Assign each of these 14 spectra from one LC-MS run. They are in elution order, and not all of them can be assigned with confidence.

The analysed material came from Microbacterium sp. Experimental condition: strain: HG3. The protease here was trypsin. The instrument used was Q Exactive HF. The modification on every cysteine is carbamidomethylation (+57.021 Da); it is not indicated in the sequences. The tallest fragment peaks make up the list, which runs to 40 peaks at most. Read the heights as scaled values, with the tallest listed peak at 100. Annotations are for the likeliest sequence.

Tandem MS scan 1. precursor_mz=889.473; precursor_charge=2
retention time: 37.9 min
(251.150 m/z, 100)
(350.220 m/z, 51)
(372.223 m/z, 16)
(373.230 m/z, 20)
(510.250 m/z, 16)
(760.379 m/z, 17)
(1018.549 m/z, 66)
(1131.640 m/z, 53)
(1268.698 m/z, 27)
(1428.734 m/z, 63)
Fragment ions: y(10) at 1018.549, y(11) +L at 1131.640, y(12) +H at 1268.698, y(13) +C at 1428.734, b(2) +LH at 251.150, b(3) +V at 350.220, b(4) +C at 510.250
Putative peptide: LHVCHLSTAGSVDIIR - strong, 90%
Mods: only the fixed ones
Explained intensity: 88%

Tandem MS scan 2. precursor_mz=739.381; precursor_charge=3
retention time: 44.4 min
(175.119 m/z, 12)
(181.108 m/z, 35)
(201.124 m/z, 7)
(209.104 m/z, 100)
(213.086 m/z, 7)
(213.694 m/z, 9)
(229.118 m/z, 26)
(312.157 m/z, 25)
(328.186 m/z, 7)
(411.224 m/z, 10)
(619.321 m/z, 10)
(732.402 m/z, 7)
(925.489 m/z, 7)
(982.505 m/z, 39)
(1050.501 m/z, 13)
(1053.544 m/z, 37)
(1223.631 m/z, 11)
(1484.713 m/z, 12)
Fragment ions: y(1) +R at 175.119, y(9) at 925.489, y(10) +G at 982.505, y(11) +A at 1053.544, y(13) +GL at 1223.631, y(15) +CT at 1484.713, b(2) +HA at 209.104, b(6) at 619.321, b(7) +I at 732.402, b(10) +CTG at 1050.501, a(2) at 181.108, VE-CO internal at 201.124, PD internal at 213.086, VE internal at 229.118, PDV internal at 312.157, PDVV internal at 411.224
Putative peptide: HAPDVVICTGLAGGSAHVAVER - strong, 90%
Mods: only the fixed ones
Explained intensity: 96%

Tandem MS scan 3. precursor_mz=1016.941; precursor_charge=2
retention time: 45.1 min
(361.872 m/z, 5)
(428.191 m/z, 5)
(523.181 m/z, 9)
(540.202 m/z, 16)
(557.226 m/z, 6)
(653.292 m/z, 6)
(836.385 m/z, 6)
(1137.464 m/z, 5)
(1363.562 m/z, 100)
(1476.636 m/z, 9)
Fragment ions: y(7) at 836.385, y(10) +ADD at 1137.464, y(12) +PE at 1363.562, y(13) +I at 1476.636, b(5) at 428.191, b(6) +E at 557.226, b(6)-NH3 at 540.202, b(7)-NH3 at 653.292
Putative peptide: AANNGEIPEADDSEGWTEK - strong, 90%
Mods: none
Explained intensity: 91%

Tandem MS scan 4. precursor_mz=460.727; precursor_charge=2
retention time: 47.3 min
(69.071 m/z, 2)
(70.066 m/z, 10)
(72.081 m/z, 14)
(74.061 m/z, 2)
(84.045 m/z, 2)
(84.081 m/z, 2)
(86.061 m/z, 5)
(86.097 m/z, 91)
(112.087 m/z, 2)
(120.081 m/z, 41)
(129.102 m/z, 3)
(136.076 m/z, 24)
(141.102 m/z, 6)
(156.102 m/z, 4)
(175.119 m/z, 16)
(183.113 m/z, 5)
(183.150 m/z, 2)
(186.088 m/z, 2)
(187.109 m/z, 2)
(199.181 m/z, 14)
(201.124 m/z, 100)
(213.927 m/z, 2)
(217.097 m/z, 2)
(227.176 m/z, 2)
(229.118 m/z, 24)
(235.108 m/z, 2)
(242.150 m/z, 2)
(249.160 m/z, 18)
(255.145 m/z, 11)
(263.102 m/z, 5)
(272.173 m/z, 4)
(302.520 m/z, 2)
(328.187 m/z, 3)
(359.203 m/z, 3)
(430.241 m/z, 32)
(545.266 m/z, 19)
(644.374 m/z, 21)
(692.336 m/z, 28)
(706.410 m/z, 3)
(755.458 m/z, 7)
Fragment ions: y(1) +R at 175.119, y(2) +P at 272.173, y(3) +S at 359.203, y(4) +A at 430.241, y(5) +D at 545.266, y(6) +F at 692.336, b(2) +DI at 229.118, y(2)-NH3 at 255.145, a(2) at 201.124, FD-CO internal at 235.108, FD internal at 263.102, immonium P at 70.066, immonium L/I at 86.097, immonium R-NH3 at 112.087, immonium F at 120.081
Putative peptide: DIFDASPR - strong, 95%
Mods: none
Explained intensity: 72%

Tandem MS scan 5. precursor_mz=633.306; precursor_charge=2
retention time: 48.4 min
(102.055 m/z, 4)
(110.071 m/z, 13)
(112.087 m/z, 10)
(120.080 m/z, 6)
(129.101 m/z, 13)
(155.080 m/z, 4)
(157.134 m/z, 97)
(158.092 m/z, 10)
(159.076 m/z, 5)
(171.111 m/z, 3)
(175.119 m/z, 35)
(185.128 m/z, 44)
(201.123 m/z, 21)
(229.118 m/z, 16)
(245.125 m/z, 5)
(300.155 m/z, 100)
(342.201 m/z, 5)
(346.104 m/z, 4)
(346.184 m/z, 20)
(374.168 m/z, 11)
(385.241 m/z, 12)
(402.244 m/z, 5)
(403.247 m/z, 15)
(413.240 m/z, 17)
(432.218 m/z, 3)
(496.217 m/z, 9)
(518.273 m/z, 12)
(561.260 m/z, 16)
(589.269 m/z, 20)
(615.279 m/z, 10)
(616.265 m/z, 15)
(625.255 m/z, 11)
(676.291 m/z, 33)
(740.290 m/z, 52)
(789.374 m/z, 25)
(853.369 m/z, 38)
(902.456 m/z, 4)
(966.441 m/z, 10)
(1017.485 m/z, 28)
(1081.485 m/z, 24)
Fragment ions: y(1) +R at 175.119, y(4) +SM[Oxidation]S at 496.217, y(5) +E at 625.255, y(6) +D at 740.290, y(7) +I at 853.369, y(8) +L at 966.441, y(9) +D at 1081.485, b(2) +AI at 185.128, b(3) +D at 300.155, b(4) +L at 413.240, y(1)-NH3 at 158.092, y(2)-NH3 at 245.125, y(4)-CH4SO at 432.218, y(5)-CH4SO at 561.260, y(6)-CH4SO at 676.291, y(7)-CH4SO at 789.374, y(8)-CH4SO at 902.456, y(9)-CH4SO at 1017.485, y(10)-NH3++ at 589.269, a(2) at 157.134, a(4) at 385.241, ID-CO internal at 201.123, ID internal at 229.118, IDL internal at 342.201, immonium E at 102.055, immonium R-NH3 at 112.087
Putative peptide: AIDLIDESM[Oxidation]SR - very strong, 99%
Mods: oxidation on M9
Explained intensity: 83%

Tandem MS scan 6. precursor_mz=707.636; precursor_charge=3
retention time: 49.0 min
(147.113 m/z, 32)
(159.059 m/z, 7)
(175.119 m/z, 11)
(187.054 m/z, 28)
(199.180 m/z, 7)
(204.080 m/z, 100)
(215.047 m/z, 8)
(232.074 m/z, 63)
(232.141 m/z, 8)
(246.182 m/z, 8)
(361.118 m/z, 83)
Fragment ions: y(1) +K at 147.113, y(2) +V at 246.182, b(2) +CA at 232.074, b(3) +E at 361.118, a(2) at 204.080
Putative peptide: CAELCGEYHSM[Oxidation]M[Oxidation]LFNVK - strong, 90%
Mods: oxidation on M11 and oxidation on M12
Explained intensity: 81%

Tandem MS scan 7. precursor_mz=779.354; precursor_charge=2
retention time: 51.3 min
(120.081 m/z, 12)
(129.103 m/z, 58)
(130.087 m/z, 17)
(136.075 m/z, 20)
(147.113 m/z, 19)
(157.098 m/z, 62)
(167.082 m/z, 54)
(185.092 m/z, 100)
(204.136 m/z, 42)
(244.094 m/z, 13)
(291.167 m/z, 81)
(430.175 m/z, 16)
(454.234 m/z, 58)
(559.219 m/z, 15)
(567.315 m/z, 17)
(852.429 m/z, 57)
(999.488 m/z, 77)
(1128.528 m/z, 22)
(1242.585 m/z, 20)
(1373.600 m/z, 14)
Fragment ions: y(1) +K at 147.113, y(2) +G at 204.136, y(3) +S at 291.167, y(4) +Y at 454.234, y(5) +L at 567.315, y(8) +GNN at 852.429, y(9) +F at 999.488, y(10) +E at 1128.528, y(11) +N at 1242.585, y(12) +M at 1373.600, b(2) +PS at 185.092, b(4) +MN at 430.175, b(5) +E at 559.219, y(1)-H2O at 129.103, y(1)-NH3 at 130.087, b(2)-H2O at 167.082, a(2) at 157.098, NE internal at 244.094, immonium F at 120.081, immonium Y at 136.075
Putative peptide: PSMNEFGNNLYSGK - very strong, 99%
Mods: none
Explained intensity: 100%

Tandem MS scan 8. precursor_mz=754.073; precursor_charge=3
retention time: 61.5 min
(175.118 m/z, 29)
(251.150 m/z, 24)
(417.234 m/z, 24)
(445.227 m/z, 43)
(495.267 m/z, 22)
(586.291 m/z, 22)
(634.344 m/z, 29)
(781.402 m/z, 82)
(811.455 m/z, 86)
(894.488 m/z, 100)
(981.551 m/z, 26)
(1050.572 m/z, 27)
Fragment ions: y(6) at 634.344, y(7) +F at 781.402, y(8) +L at 894.488, y(10) +GV at 1050.572, b(2) +IH at 251.150, b(4) +GH at 445.227, b(10) at 981.551, a(4) at 417.234
Putative peptide: IHGHPVGVIANDGVLFSESALK - strong, 90%
Mods: none
Explained intensity: 69%

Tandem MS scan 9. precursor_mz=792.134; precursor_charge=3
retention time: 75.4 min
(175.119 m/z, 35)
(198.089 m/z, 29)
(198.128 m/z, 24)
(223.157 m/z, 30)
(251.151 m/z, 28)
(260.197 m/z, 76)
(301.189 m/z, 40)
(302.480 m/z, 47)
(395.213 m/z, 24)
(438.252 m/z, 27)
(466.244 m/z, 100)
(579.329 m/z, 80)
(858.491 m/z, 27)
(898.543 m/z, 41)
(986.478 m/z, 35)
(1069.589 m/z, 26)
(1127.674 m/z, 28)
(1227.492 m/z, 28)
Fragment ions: y(2) +IK at 260.197, y(11) at 1127.674, y(17)++ at 898.543, b(5) at 466.244, b(6) +L at 579.329, b(3)-H2O at 198.089, a(5) at 438.252, IH-CO internal at 223.157, IH internal at 251.151
Putative peptide: ASGIHLVLATQRPSVDVVTGLIK - weak, 60%

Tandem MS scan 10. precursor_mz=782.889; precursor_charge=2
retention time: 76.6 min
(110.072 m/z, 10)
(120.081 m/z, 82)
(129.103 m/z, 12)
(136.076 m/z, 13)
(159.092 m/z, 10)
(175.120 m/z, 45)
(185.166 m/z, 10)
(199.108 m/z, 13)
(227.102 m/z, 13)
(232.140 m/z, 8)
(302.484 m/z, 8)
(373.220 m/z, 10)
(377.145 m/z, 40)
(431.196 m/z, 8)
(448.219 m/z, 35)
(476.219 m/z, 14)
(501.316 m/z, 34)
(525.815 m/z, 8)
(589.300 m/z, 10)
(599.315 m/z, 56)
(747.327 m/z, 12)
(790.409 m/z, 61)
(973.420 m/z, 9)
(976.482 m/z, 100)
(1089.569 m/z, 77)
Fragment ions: y(1) +R at 175.120, y(5) at 501.316, y(8) +SSD at 790.409, y(9) +W at 976.482, y(10) +L at 1089.569, b(4) at 377.145, b(5) +V at 476.219, b(6) +L at 589.300, y(6)-NH3 at 599.315, a(5) at 448.219, immonium F at 120.081, immonium W at 159.092
Putative peptide: FGGDVLWSSDAGVVR - strong, 90%
Mods: none
Explained intensity: 81%

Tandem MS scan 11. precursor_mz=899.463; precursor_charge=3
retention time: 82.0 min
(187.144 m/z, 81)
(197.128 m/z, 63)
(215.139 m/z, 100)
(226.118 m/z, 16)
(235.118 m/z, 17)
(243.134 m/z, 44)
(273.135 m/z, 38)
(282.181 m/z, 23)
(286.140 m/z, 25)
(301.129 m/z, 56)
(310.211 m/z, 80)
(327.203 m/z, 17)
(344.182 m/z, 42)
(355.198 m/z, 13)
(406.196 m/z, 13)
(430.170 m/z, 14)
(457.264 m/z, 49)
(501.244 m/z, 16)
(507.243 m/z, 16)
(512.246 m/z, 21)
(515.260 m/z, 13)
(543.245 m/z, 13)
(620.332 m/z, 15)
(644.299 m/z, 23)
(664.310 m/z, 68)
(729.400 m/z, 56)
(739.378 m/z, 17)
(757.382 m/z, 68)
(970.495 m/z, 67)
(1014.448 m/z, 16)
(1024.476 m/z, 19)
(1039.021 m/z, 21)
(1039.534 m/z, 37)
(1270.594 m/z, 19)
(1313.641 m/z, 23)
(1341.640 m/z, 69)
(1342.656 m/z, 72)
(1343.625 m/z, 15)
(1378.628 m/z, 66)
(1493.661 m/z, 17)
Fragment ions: y(4) at 512.246, y(9) at 1014.448, y(17)++ at 970.495, y(18)++ +H at 1039.021, b(2) +IT at 215.139, b(4) +LE at 457.264, b(5) +Y at 620.332, b(6) +H at 757.382, b(2)-H2O at 197.128, b(3)-H2O at 310.211, b(6)-H2O at 739.378, a(2) at 187.144, HP internal at 235.118, LE internal at 243.134, YH-CO internal at 273.135, PIA internal at 282.181, YH internal at 301.129, TLE internal at 344.182, LEY internal at 406.196, EYH internal at 430.170, TLEY internal at 507.243
Putative peptide: ITLEYHPIAILDRFSQGTEYSSR - strong, 90%
Mods: none
Explained intensity: 59%

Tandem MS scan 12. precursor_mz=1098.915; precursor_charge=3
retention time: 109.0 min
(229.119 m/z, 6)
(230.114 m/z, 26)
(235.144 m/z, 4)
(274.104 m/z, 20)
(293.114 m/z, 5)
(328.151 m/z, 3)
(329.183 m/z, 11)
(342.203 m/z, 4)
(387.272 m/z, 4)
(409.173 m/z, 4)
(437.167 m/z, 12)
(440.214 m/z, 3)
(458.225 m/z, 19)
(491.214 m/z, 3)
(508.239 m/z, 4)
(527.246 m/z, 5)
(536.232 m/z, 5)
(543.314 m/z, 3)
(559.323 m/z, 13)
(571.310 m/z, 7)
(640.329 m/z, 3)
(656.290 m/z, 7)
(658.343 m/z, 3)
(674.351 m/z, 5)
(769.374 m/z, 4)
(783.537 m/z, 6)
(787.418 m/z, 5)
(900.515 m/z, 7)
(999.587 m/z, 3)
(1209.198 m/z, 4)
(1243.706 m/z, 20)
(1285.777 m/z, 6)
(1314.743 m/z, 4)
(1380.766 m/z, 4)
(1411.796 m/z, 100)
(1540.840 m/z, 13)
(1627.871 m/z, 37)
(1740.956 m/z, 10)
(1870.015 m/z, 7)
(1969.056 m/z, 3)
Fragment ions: y(7) at 783.537, y(12) at 1285.777, b(3) +SGE at 274.104, b(4) +Y at 437.167, b(5) +V at 536.232, a(4) at 409.173, a(5) at 508.239
Putative peptide: SGEYVEDVAELYAAIEAAKGETSKPSLIILK - weak, 60%

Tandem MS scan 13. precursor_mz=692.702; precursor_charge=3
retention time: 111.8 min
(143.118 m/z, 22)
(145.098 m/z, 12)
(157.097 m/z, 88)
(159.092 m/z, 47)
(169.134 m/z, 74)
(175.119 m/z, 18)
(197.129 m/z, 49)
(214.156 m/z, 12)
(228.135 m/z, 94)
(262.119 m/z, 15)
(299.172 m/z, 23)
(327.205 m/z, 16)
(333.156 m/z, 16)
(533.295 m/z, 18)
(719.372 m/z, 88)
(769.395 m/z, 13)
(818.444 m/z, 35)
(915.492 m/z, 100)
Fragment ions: y(5) at 533.295, y(6) +W at 719.372, y(7) +V at 818.444, y(8) +P at 915.492, b(2) +GV at 157.097, b(3) +A at 228.135, b(4) +V at 327.205, PV-CO internal at 169.134, PV internal at 197.129, FN internal at 262.119, AVQ internal at 299.172, NAF internal at 333.156, immonium W at 159.092
Putative peptide: GVAVQINAFNFPVWGSLEK - strong, 90%
Mods: none
Explained intensity: 90%

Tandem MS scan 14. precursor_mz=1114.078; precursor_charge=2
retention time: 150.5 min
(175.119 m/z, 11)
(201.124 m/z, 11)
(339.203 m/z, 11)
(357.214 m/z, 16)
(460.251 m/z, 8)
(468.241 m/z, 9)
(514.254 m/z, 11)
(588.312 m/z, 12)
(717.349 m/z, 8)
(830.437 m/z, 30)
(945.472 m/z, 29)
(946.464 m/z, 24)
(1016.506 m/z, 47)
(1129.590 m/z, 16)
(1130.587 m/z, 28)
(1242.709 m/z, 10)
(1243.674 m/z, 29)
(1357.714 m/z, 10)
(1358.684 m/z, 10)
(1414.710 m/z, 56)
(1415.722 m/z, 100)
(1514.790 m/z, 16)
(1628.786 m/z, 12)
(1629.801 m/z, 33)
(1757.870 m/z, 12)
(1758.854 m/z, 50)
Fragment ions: y(1) +R at 175.119, y(4) +GLD at 460.251, y(5) +Q at 588.312, y(6) +E at 717.349, y(7) +L at 830.437, y(8) +D at 945.472, y(9) +A at 1016.506, y(10) +I at 1129.590, y(12) +DL at 1357.714, y(13) +G at 1414.710, y(15) +DV at 1628.786, y(16) +E at 1757.870, b(2) +LS at 201.124, b(4) +VG at 357.214, b(4)-H2O at 339.203
Putative peptide: LSVGIEDVGDLIADLEQGLDR - very strong, 99%
Mods: none
Explained intensity: 47%